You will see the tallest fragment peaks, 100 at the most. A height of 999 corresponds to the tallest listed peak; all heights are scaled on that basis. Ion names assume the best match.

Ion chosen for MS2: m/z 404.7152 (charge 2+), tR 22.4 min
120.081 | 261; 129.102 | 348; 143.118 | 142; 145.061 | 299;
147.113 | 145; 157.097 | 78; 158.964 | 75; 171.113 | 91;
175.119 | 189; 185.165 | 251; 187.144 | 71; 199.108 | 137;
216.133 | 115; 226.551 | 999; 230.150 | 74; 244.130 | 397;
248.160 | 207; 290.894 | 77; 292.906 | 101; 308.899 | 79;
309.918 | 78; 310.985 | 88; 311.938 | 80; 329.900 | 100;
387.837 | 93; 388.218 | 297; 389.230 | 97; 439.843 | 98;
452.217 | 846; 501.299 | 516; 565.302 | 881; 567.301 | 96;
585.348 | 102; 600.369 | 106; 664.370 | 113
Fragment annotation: 129.102 y1-H2O | 145.061 b2 | 147.113 y1 | 216.133 a3 | 230.150 y2-H2O | 244.130 b3 | 248.160 y2 | 388.218 y4-CH4SO | 452.217 y4 | 565.302 y5 | 600.369 y6-CH4SO | 664.370 y6
First choice: SGVIGM[+15.9949]TK
Estimated confidence: 99%
Modifications: oxidation on M6; Molecular formula: C33H61N9O12S; Cleavages seen: 5 of 7; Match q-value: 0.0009; Protein match: NAD-binding protein (FOMPIDRAFT_1024125, S8E8I2); Location: 179-186

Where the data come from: Origin (species): Fomitopsis pinicola. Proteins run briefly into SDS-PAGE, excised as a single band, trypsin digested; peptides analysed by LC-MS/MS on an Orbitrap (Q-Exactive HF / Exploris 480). Digestion of the proteins employed trypsin. Source instrument: Orbitrap Exploris 480.